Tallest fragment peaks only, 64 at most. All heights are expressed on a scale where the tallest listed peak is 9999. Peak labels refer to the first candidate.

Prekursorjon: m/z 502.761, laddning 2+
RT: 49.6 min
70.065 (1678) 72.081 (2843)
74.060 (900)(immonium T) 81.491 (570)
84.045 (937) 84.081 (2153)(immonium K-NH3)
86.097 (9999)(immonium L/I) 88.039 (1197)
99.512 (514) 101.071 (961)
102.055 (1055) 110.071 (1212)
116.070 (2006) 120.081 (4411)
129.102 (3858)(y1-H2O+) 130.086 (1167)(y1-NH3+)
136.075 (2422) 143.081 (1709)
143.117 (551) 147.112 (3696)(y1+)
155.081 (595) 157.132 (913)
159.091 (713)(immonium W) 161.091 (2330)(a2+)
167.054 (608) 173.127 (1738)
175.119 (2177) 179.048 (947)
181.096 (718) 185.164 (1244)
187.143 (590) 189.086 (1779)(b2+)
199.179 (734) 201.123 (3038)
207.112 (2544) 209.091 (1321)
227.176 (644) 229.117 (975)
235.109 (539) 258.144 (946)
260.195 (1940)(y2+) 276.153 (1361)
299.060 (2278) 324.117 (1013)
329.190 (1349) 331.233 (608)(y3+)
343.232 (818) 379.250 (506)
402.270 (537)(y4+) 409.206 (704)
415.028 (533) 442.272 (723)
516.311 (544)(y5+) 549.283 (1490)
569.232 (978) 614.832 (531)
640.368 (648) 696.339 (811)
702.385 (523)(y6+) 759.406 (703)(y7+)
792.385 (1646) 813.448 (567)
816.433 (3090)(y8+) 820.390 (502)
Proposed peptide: STGGWNAALK, 0.99
PTMs: none | Intensity explained: 37% | Cleavages seen: 8 of 9 | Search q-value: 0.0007 | Order taken from the database: S1-T2

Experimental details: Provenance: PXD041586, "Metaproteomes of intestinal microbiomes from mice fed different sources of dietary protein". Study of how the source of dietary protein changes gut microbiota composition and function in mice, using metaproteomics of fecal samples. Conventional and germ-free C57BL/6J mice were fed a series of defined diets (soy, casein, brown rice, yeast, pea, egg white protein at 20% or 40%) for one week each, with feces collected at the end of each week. The sample: strain: C57BL/6J; material: feces; treatment: 20% casein protein diet. Proteins were digested with trypsin. The instrument in this experiment was Q Exactive HF; ions were fragmented by HCD.